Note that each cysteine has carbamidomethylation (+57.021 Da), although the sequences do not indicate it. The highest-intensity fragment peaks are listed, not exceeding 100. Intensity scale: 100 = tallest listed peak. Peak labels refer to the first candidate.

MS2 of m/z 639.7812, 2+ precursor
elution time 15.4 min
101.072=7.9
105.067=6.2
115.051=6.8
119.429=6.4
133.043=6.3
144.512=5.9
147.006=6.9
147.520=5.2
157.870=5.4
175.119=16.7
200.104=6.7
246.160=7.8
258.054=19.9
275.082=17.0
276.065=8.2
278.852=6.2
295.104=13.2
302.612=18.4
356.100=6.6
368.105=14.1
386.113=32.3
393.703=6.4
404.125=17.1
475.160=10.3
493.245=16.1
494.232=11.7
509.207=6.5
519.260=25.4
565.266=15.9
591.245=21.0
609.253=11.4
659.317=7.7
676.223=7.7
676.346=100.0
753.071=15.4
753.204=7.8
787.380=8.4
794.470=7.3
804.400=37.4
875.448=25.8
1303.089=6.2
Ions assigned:
  175.119 y1
  246.160 y2
  676.346 y6
  804.400 y7
  875.448 y8
  276.065 b2
  404.125 b3
  475.160 b4
  659.317 y6-17
  787.380 y7-17
  393.703 y7-18^2+
  493.245 y9-18^2+
  258.054 b2-18
  386.113 b3-18
  200.104 int. QA
  101.072 imm(Q)
  133.043 imm(C(cam))
Best match: [Formyl]-SCQAQPTTMAR, probability 0.80 or S[Formyl]CQAQPTTMAR, probability 0.05
The site of the modification is ambiguous.
Protein: Kappa-casein (CSN3, P02668)
Position in protein: 108-118
Species: Bos taurus

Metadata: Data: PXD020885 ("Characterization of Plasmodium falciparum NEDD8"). The analysed material came from Saccharomyces cerevisiae. Recorded for this sample: strain: BY4741; material: anti-HA immunoprecipitate of cell lysate; genotype: rub1 deletion expressing HA-tagged yeast Rub1; treatment: anti-HA immunoprecipitation; medium: YPD; extract: in-gel tryptic digest. The enzyme used for digestion was trypsin. The peptide ions were fragmented by HCD; the mass spectrometer was Q Exactive HF.